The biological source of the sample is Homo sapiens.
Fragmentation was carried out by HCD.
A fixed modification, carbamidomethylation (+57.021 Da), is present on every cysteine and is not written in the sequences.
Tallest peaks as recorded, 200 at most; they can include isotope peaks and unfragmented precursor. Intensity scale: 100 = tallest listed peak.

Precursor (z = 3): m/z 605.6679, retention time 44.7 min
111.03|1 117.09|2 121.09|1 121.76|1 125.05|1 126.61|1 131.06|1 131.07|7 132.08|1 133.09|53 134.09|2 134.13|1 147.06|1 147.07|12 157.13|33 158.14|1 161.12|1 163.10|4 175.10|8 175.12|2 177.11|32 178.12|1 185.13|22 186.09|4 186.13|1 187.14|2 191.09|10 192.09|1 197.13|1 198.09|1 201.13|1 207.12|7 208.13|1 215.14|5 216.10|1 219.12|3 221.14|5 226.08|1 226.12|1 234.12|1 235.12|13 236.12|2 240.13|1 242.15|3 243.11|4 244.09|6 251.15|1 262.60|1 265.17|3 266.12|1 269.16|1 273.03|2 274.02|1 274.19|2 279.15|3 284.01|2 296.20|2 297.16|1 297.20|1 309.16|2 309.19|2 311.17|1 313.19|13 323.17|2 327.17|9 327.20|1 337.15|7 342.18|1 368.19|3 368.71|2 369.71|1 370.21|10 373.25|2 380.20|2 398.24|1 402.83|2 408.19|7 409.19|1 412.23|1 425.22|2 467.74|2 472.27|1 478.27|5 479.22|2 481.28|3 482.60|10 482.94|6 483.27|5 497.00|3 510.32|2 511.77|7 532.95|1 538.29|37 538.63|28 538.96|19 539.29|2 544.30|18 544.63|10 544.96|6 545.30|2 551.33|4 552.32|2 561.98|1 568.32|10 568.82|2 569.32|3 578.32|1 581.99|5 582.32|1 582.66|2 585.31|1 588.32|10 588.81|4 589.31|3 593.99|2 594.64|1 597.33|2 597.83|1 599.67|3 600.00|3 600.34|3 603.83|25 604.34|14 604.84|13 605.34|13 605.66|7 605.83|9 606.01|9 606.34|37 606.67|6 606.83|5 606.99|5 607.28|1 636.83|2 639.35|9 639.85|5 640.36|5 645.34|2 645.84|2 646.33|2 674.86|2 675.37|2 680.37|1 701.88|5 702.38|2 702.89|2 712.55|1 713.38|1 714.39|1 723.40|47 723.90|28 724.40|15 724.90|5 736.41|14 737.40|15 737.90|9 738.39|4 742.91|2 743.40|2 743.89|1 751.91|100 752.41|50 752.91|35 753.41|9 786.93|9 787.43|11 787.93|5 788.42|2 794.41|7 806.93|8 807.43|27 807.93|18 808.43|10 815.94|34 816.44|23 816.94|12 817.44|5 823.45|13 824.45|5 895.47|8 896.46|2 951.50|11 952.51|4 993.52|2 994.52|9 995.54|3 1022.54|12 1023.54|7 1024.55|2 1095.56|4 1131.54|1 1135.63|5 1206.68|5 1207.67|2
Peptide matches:
  ALQGPAAALAQSPEHVVR | firm, 99%
Precursor error: +1.1 ppm; Share of listed intensity explained: 58%; Protein: Ankyrin repeat and SOCS box protein 10 (ASB10, Q8WXI3); Position in protein: 334-351; Residues the ladder does not order: P13-E14
Fragment matches:
y1 +R 175.12
y2 +V 274.19
y3 +V 373.25
y4 +H 510.32
y6 +PE 736.41
y6^2+ 368.71
y7 +S 823.45
y7^2+ 412.23
y8 +Q 951.50
y9 +A 1022.54
y9^2+ 511.77
y10 +L 1135.63
y10^2+ 568.32
y11 +A 1206.68
y11^2+ 603.83
y13^2+ +AA 674.86
y14^2+ +P 723.40
y15^2+ +G 751.91
y16^2+ +Q 815.94
y16^3+ 544.30
y17^3+ +L 581.99
b2 +AL 185.13
b3 +Q 313.19
b4 +G 370.21
b6 +PA 538.29
b8 +AA 680.37
y8-NH3^2+ 467.74
y14-H2O^2+ 714.39
y15-H2O^2+ 742.91
y15-NH3^2+ 743.40
y16-H2O^2+ 806.93
y16-NH3^2+ 807.43
a2 157.13
precursor-H2O^3+ 599.67
precursor-NH3^3+ 600.00
int. QG 186.09
int. QS-H2O 198.09
int. QS 216.10
int. GPA 226.12
int. PAA 240.13
int. LQ 242.15
int. GPAA 297.16
int. AAAL 327.20
a2 isotope 158.14
b2 isotope 186.13
b6 isotope 539.29
y16^3+ isotope 544.63
y16^3+ 2nd isotope 544.96
y16^3+ 3rd isotope 545.30
y10^2+ isotope 568.82
y10^2+ 2nd isotope 569.32
y17^3+ isotope 582.32
y17^3+ 2nd isotope 582.66
y11^2+ isotope 604.34
y11^2+ 2nd isotope 604.84
y11^2+ 3rd isotope 605.34
y13^2+ isotope 675.37
y14^2+ isotope 723.90
y14^2+ 2nd isotope 724.40
y14^2+ 3rd isotope 724.90
y15-NH3^2+ isotope 743.89
y15^2+ isotope 752.41
y15^2+ 2nd isotope 752.91
y15^2+ 3rd isotope 753.41
y16-NH3^2+ isotope 807.93
y16-NH3^2+ 2nd isotope 808.43
y16^2+ isotope 816.44
y16^2+ 2nd isotope 816.94
y16^2+ 3rd isotope 817.44
y7 isotope 824.45
y9 isotope 1023.54
y9 2nd isotope 1024.55
y11 isotope 1207.67